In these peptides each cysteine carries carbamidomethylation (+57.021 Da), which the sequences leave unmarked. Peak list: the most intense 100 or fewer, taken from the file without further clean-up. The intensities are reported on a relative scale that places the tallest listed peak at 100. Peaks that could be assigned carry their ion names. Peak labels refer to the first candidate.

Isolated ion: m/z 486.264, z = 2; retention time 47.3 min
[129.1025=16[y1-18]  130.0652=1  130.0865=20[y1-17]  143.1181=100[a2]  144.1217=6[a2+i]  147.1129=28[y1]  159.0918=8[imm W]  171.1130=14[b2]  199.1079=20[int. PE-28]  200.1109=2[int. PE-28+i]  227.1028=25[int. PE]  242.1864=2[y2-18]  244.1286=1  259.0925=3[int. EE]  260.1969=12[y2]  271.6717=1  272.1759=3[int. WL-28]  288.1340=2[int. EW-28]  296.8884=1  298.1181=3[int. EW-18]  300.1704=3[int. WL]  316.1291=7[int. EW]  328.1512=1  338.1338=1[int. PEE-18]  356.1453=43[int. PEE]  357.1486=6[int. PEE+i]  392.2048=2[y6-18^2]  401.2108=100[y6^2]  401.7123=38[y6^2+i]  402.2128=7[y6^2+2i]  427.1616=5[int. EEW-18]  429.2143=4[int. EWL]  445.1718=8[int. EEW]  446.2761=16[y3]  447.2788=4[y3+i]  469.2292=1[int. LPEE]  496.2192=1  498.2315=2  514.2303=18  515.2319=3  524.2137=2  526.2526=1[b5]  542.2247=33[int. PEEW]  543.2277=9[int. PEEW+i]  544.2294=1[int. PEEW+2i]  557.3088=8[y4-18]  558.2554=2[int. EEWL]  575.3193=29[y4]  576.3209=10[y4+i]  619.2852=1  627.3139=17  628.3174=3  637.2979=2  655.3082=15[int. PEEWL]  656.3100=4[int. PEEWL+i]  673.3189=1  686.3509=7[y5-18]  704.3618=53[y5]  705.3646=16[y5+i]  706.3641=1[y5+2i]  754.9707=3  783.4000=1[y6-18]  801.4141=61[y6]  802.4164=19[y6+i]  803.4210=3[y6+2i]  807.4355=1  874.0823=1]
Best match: GLPEEWLK
P(correct): 99%
Not ruled out: none
Modifications: none; Elemental formula: C46H70N10O13; Bond coverage: 6 of 7; Measured neutral mass: 970.513 Da; Order not fixed by the main ion series: G1-L2

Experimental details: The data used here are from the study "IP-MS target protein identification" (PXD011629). Antibody cross-linked to CNBr-activated Sepharose 4B, pull-down from membrane or nuclear extracts; target band excised from Coomassie-stained SDS-PAGE, in-gel digested; LC-MS/MS on Q Exactive or LTQ Orbitrap Velos. Sample details: material: SDS-PAGE gel band of immunoprecipitate; treatment: immunoprecipitation with monoclonal antibody; extract: antibody pull-down, in-gel digest. Proteins were cut into peptides with trypsin. Fragmented by HCD.